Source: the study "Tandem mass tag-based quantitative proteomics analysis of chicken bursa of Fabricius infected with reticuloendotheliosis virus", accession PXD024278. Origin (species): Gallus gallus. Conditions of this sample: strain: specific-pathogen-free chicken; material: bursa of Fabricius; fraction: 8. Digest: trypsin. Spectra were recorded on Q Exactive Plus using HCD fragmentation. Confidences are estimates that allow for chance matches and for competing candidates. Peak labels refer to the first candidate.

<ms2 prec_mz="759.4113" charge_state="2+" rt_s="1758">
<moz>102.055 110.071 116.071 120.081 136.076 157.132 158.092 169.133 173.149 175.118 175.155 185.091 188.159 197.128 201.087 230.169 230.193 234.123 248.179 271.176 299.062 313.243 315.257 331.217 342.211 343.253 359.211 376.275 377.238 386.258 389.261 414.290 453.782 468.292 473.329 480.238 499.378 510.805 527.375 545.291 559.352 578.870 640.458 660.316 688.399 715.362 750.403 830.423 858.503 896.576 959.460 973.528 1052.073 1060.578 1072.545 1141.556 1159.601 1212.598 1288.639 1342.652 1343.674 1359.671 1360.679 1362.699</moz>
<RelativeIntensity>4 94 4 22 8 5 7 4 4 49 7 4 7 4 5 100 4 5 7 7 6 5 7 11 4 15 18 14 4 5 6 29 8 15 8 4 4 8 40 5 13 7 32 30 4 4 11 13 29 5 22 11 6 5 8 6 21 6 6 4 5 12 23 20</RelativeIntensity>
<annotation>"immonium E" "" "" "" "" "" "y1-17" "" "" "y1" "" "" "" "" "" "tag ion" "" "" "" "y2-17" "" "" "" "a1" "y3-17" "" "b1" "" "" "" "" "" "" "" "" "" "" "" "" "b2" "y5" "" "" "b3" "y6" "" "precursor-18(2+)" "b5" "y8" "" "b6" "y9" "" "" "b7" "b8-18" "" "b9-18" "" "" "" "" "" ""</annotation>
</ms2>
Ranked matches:
1. (tmt)-EWDVAELSALR: 99%
Modifications: a TMT 6/10/11-plex tag on the N-terminus | Elemental formula: C65[13C]4H109N16[15N]O21 | Monoisotopic mass: 1516.8088 Da | Explained intensity: 41% | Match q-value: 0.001 | Source protein: Mevalonate kinase (MVK, A0A8V0ZEQ7) | Observed mass: 1516.808 Da | Order taken from the database: V4-A5, S8-L10